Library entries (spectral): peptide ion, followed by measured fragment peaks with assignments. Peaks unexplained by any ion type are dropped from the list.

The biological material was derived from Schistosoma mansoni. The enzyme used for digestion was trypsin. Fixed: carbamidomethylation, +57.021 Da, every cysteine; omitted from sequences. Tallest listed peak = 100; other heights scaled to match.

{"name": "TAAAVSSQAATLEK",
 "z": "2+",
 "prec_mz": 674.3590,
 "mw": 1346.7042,
 "mz": [101.07,102.06,115.09,129.10,130.09,143.08,143.12,145.10,147.11,155.08,169.10,171.11,173.09,187.11,187.14,197.13,215.14,216.10,226.12,242.15,244.13,258.14,276.15,287.17,297.16,303.13,313.19,315.17,374.17,389.24,414.24,490.29,561.33,632.36,743.39,760.42,847.45,916.48,917.46,934.48,1033.55,1104.59,1175.63],
 "h": [23,13,8,51,24,15,9,57,50,7,7,6,90,5,10,10,20,8,13,7,100,18,12,9,8,5,5,43,8,14,4,25,16,17,6,7,16,4,9,64,21,5,5],
 "ann": ["imm(Q)","imm(E)","internal AA-CO","y1-H2O","y1-NH3","internal AA","internal AV-CO","a2","y1","b2-H2O","internal VS-H2O","internal AV","b2","internal VS","internal TL-CO","internal TL-H2O","internal TL","internal SQ","b3-H2O","internal AAV","b3","y2-H2O","y2","a4","b4-H2O","internal SSQ","internal AAAV","b4","internal SSQA","y3","b5","y4","y5","y6","y7-NH3","y7","y8","y9-H2O","y9-NH3","y9","y10","y11","y12"]}
Confidence in the match: confident, 99%

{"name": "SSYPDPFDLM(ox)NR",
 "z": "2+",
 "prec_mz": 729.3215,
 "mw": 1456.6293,
 "mz": [120.08,136.08,175.12,289.16,320.12,360.16,372.20,376.15,436.20,485.28,549.28,600.31,664.31,747.38,811.38,844.43,908.43,959.46,1023.45,1056.51,1120.51],
 "h": [30,100,15,2,6,5,3,4,3,11,10,6,12,6,11,58,54,6,2,15,3],
 "ann": ["imm(F)","imm(Y)","y1","y2","b3-H2O","internal DPF","y3-CH4SO","internal YPD","y3","y4-CH4SO","y4","y5-CH4SO","y5","y6-CH4SO","y6","y7-CH4SO","y7","y8-CH4SO","y8","y9-CH4SO","y9"]}
Confidence in the match: confident, 99%

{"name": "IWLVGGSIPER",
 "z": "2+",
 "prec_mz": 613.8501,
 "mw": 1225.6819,
 "mz": [86.10,159.09,175.12,272.18,287.13,300.17,304.16,384.19,401.21,413.25,551.33,658.35,698.35,715.37,797.42,808.47,814.44,927.52],
 "h": [100,24,29,18,3,26,2,11,5,4,11,3,3,26,2,3,22,22],
 "ann": ["imm(L/I)","imm(W)","y1","a2","y2-NH3","b2","y2","y3-NH3","y3","b3","b5-H2O","y6","y7-NH3","y7","y8-NH3","b8-H2O","y8","y9"]}
Confidence in the match: confident, 99%

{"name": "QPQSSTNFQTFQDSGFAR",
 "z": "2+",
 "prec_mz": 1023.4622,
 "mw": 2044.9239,
 "mz": [158.09,175.12,208.11,226.12,246.15,336.17,337.15,424.18,537.28,652.30,780.35,927.43,1014.47,1028.48,1156.54,1417.66,1518.70],
 "h": [10,100,48,23,12,7,43,10,62,22,12,27,47,50,48,14,14],
 "ann": ["y1-NH3","y1","b2-H2O","b2","y2","b3-H2O","b3-NH3","b4-NH3","y5","y6","y7","y8","precursor-H2O^2+","y9","y10","y12","y13"]}
Confidence in the match: probable, 90%